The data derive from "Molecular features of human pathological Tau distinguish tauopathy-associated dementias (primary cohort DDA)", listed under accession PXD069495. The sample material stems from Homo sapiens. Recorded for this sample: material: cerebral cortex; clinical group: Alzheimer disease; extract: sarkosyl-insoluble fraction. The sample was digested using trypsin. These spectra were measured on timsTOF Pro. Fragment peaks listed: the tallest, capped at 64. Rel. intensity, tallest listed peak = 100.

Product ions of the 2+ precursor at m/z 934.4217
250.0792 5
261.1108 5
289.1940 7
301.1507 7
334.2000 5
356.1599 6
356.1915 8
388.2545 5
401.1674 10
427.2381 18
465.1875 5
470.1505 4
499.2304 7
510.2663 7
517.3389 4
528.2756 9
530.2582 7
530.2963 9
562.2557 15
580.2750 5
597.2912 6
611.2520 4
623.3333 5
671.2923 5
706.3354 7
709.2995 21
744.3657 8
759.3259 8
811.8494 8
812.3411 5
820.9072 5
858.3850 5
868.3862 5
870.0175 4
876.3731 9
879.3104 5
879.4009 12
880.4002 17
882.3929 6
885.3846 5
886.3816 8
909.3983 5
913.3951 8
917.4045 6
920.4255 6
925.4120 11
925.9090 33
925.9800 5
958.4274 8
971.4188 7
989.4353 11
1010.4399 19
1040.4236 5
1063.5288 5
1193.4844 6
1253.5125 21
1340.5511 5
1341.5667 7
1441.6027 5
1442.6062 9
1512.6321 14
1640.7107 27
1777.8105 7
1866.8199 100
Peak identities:
  562.26 y4
  709.30 y5
  879.40 y7
  1010.44 y8
  1253.51 y10
  1340.55 y11
  1441.60 y12
  1512.63 y13
  1640.71 y14
  356.19 b3
  427.24 b4
  528.28 b5
  744.37 b7
  858.39 b8
  989.44 b9
  811.85 y14-H2O++
  812.34 y14-NH3++
  876.37 y15-NH3++
  510.27 b5-H2O
  597.29 b6-H2O
  971.42 b9-H2O
  925.41 precursor-H2O++
  925.91 precursor-NH3++
  301.15 internal QAT
Peptide: VQQATSENMGLM(+15.99)DNWK, 0.99
Calculated mass: 1866.8240 Da
Share of listed intensity explained: 46%
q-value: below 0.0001
Source protein: CAP-Gly domain-containing linker protein 2 (CLIP2, Q9UDT6)
Position in protein: 599-614
Species: Homo sapiens
Neutral mass: 1866.829 Da